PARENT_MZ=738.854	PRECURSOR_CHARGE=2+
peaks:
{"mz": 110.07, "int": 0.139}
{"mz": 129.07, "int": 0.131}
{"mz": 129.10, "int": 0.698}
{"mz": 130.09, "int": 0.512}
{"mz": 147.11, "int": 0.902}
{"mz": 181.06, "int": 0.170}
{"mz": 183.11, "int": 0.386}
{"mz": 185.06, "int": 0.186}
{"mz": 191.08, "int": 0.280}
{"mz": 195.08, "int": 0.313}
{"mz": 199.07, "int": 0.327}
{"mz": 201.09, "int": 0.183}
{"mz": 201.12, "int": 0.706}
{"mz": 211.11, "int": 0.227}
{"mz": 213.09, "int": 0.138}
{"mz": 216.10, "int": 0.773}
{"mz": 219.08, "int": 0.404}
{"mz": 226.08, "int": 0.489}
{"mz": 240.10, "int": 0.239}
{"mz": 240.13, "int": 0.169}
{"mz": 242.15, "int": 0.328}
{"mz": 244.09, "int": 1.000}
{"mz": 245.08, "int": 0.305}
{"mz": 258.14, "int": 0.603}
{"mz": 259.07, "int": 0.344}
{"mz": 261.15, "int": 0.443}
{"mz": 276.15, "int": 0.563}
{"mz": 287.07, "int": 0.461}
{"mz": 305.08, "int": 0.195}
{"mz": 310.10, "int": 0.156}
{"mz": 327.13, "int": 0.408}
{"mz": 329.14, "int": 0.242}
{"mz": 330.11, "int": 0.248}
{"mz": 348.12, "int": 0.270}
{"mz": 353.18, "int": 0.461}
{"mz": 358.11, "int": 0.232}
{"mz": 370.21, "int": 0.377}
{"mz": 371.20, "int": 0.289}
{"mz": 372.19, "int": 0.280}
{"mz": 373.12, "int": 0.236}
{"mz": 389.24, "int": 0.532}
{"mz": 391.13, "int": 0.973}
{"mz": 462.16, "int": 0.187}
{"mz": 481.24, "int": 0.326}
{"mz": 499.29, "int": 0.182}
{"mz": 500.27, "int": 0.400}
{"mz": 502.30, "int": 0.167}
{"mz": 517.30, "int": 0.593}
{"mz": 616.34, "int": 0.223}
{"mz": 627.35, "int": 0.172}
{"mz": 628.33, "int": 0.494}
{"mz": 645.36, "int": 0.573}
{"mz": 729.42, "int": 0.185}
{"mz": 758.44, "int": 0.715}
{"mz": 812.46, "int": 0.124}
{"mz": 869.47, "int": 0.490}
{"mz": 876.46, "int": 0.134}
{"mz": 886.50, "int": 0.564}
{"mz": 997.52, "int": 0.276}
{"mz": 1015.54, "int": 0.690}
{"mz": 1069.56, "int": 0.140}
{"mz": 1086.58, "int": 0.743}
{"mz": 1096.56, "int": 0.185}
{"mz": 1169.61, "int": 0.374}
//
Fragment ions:
y1 +K	147.11
y2 +E	276.15
y4 +QL	517.30
y5 +Q	645.36
y6 +L	758.44
y7 +Q	886.50
y8 +E	1015.54
y9 +A	1086.58
b2 +NE	244.09
b3 +M[Oxidation]	391.13
b4 +A	462.16
y1-H2O	129.10
y1-NH3	130.09
y2-H2O	258.14
y4-NH3	500.27
y5-H2O	627.35
y5-NH3	628.33
y7-NH3	869.47
y8-H2O	997.52
y9-NH3	1069.56
y10-CH4SO	1169.61
b2-H2O	226.08
b3-CH4SO	327.13
b3-H2O	373.12
a2	216.10
int. M[Oxidation]A-CO	191.08
int. AE	201.09
int. M[Oxidation]A	219.08
int. QL	242.15
int. AEQ	329.14
int. EM[Oxidation]A-H2O	330.11
int. EM[Oxidation]A	348.12
int. QLQ	370.21
Hits:
1) NEM[Oxidation]AEQLQQLEK (high)
Modified residues: oxidation on M3
Formula: C60H101N17O24S
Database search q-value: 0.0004
Order not shown by the fragments: N1-E2, Q9-L10

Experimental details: Species in the dataset: Spodoptera frugiperda and Trichoplusia ni. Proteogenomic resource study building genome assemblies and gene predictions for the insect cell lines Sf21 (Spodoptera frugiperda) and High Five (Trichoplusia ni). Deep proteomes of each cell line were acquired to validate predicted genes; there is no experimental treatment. Experimental condition: strain: Sf21; material: cells; extract: tryptic peptides, high pH reversed-phase prefractionated; method: MaxQuant Andromeda peak list, HCD FTMS. The proteins had been digested by trypsin. Multiply charged fragments may be listed at their singly charged m/z, since the data were charge-deconvoluted.